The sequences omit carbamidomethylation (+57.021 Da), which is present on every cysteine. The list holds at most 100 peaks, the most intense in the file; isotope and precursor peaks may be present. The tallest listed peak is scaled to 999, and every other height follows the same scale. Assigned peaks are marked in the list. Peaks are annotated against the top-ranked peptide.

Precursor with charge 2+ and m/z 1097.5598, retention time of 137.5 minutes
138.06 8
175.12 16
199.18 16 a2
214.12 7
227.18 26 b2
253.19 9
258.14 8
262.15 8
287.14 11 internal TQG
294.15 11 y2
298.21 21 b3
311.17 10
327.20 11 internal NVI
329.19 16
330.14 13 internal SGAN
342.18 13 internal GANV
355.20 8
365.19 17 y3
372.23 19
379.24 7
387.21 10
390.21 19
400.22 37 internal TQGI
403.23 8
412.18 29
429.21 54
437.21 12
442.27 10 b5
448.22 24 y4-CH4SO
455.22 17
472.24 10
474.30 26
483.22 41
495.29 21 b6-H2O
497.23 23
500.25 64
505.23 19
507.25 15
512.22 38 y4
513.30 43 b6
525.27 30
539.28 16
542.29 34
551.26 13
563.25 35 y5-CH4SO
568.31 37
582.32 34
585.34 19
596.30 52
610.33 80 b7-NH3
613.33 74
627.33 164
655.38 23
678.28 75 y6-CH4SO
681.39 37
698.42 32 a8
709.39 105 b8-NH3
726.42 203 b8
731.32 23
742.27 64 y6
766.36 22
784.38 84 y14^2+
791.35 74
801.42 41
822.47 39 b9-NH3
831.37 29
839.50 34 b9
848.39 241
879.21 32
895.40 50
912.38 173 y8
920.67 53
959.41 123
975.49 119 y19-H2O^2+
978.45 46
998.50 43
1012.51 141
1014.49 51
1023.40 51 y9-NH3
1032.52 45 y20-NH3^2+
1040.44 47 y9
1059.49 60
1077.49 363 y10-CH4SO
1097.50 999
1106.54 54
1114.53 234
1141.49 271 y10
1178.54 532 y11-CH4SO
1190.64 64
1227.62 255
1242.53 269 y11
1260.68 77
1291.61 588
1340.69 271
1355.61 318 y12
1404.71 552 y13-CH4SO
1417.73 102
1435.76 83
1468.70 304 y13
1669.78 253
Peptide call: ILASGANVILTTQGIDDM(ox)AM(ox)K
Certainty: confident, 99%
PTMs: oxidation on M18 and oxidation on M20
Molecular formula: C92H160N24O33S2
Calculated monoisotopic mass: 2193.1021 Da
Bonds covered: 15 of 20
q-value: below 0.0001
From protein: T-complex protein 1 subunit alpha (BN1205_025520, B9PHJ9)
Protein's organism: Toxoplasma gondii
Measured neutral mass: 2193.105 Da
Order taken from the database: S4-G5, G14-I15, M20-K21

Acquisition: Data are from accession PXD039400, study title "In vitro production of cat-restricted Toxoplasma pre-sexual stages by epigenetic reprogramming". The study's record names Homo sapiens and Toxoplasma gondii RH. Sample conditions: strain: RH AP2XII-1 mAID / AP2XI-2 mAID; material: infected human foreskin fibroblast cells; genotype: AP2XII-1 and AP2XI-2 conditional double knockdown (auxin-inducible degron); treatment: indole-3-acetic acid (AP2 depletion); time: 48 h; medium: DMEM with 10% fetal bovine serum. Proteins were subjected to digestion with trypsin. What were the spectra measured on? Q Exactive HF.